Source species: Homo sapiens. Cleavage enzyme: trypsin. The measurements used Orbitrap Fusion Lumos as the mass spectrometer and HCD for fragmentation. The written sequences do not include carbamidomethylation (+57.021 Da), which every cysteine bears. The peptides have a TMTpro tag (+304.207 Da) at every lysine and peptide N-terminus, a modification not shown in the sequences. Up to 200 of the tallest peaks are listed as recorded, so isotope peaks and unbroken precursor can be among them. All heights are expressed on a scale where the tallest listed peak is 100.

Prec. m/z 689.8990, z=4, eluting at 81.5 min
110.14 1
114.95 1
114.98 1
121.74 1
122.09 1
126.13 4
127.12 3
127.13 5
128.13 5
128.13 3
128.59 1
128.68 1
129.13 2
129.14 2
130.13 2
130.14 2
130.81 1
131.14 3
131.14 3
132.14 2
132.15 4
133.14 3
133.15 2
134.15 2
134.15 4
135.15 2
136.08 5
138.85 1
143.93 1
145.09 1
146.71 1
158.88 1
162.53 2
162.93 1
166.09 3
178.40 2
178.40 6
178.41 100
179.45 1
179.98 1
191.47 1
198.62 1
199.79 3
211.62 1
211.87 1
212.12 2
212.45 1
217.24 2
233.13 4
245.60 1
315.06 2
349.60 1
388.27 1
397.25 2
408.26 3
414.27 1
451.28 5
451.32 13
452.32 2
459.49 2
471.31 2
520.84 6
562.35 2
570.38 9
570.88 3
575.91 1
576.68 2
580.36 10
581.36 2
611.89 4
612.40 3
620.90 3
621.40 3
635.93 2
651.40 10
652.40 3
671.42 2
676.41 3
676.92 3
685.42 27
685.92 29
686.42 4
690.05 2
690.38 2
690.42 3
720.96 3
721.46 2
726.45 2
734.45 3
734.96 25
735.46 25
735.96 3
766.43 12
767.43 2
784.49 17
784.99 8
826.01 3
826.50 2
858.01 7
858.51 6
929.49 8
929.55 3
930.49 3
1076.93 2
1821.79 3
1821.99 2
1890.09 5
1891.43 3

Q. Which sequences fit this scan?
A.
  KFGVVTEVVM[+15.9949]IYDAEK | almost certain

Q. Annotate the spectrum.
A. 126.13 (reporter), 127.12 (reporter), 127.13 (reporter), 128.13 (reporter), 128.13 (reporter), 129.13 (reporter), 129.14 (reporter), 130.13 (reporter), 130.14 (reporter), 131.14 (reporter), 131.14 (reporter), 132.14 (reporter), 132.15 (reporter), 133.14 (reporter), 133.15 (reporter), 134.15 (reporter), 134.15 (reporter), 135.15 (reporter), 136.08 (imm Y), 451.32 (y1+), 452.32 (y1+ 13C), 471.31 (b3++), 520.84 (b4++), 562.35 (y2-H2O+), 570.38 (b5++), 570.88 (b5++ 13C), 580.36 (y2+), 581.36 (y2+ 13C), 611.89 (b6-H2O++), 612.40 (b6-H2O++ 13C), 620.90 (b6++), 621.40 (b6++ 13C), 651.40 (y3+), 652.40 (y3+ 13C), 676.41 (b7-H2O++), 676.92 (b7-H2O++ 13C), 685.42 (b7++), 685.92 (b7++ 13C), 686.42 (b7++ 13C2), 734.96 (b8++), 735.46 (b8++ 13C), 735.96 (b8++ 13C2), 766.43 (y4+), 767.43 (y4+ 13C), 784.49 (b9++), 784.99 (b9++ 13C), 858.01 (b10++), 858.51 (b10++ 13C), 929.49 (y5+), 930.49 (y5+ 13C)

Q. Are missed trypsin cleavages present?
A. No cut occurred after K1, so the count is 1.

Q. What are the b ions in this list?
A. b3, b4, b5, b6, b7, b8, b9 and b10.